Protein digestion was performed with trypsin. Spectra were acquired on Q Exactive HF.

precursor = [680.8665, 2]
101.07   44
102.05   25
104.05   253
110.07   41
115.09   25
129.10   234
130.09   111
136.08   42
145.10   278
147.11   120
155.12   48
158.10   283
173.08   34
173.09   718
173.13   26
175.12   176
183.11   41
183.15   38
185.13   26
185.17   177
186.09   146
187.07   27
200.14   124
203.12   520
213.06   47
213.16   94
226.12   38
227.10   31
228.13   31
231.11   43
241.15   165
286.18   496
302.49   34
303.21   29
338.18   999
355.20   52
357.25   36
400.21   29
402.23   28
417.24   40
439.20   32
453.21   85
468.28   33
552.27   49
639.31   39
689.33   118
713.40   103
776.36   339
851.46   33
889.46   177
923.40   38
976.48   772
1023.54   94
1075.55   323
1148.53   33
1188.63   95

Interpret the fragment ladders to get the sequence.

A precursor at m/z 680.8665 with charge 2+ means a neutral mass of 1359.718 Da.

y-ion ladder, read starting at the C-terminus, from H2O plus a proton (19.018):
y1 175.12: +156.10 = R
y2 338.18: +163.06 = Y
y3 453.21: +115.03 = D
y4 552.27: +99.06 = V
y5 689.33: +137.06 = H
y6 776.36: +87.03 = S
y7 889.46: +113.10 = L/I
y8 976.48: +87.02 = S
y9 1075.55: +99.07 = V
y10 1188.63: +113.08 = L/I
Step from the last y ion to MH+: 172.10 = possibly A + T (order not shown)

b-ion series, N-terminus onward, starting at 1.007 (a proton):
b2 173.09: +172.08 = possibly A + T (order not shown)
b3 286.18: +113.09 = L/I
b ion 1023.54: +737.36 = a gap, left open
What remains between the final b ion and the whole peptide (MH+, less water)? 319.18 = possibly R + Y (order not shown)

The steps fix <172.08>LVSLSHVDYR, where a mass stands for residues that they leave open. L is written for L/I.

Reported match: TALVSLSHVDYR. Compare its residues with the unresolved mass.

- TA: calculated 172.085, observed 172.08
Whole peptide: calculated 1359.715 Da, measured 1359.718.

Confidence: almost certain
Fragment assignments: immonium H 110.07 | immonium Y 136.08 | a2 145.10 | b2 173.09 | y1 175.12 | internal AL 185.13 | internal LV-CO 185.17 | internal LV 213.16 | b3 286.18 | y2 338.18 | internal SHVD 439.20 | y3 453.21 | y4 552.27 | y5 689.33 | y6 776.36 | y7 889.46 | y8 976.48 | b10 1023.54 | y9 1075.55 | y10 1188.63